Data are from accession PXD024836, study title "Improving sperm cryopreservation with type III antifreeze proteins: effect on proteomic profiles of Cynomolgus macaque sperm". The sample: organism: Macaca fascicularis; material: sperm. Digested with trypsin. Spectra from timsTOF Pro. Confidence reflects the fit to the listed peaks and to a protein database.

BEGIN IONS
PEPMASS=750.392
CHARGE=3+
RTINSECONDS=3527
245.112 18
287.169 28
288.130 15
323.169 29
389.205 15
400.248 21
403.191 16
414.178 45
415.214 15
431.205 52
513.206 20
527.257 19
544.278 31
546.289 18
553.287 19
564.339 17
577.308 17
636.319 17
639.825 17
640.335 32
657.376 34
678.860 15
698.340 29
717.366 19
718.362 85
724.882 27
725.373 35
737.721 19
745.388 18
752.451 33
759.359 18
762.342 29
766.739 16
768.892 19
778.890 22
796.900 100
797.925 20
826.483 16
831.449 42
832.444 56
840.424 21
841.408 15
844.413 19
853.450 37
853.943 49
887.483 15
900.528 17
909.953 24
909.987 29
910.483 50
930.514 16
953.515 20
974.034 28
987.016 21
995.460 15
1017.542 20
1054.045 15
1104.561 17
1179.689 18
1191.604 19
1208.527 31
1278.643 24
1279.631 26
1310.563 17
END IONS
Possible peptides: {"[Carbamyl]-VC[Carbamidomethyl]KILGSGISSSSVLHGMVFK": 0.70, "VC[Carbamidomethyl]K[Carbamyl]ILGSGISSSSVLHGMVFK": 0.20}
The fragments leave the site open.
Fragment matches, taking the likeliest candidate: b3-NH3 at 414.18 | b3 at 431.21 | b4-NH3 at 527.26 | y10-NH3^2 at 544.28 | y12^2 at 639.83 | b5-NH3 at 640.34 | b5 at 657.38 | y6 at 718.36 | y14^2 at 724.88 | y16^2 at 796.90 | y7 at 831.45 | b8-H2O at 840.42 | b8-NH3 at 841.41 | y17^2 at 853.45 | y18^2 at 909.99 | y18^2 iso1 at 910.48 | y8 at 930.51 | b9-H2O at 953.52 | y19^2 at 974.03 | y9 at 1017.54 | y20^2 at 1054.05 | y10 at 1104.56 | y11 at 1191.60 | y12 at 1278.64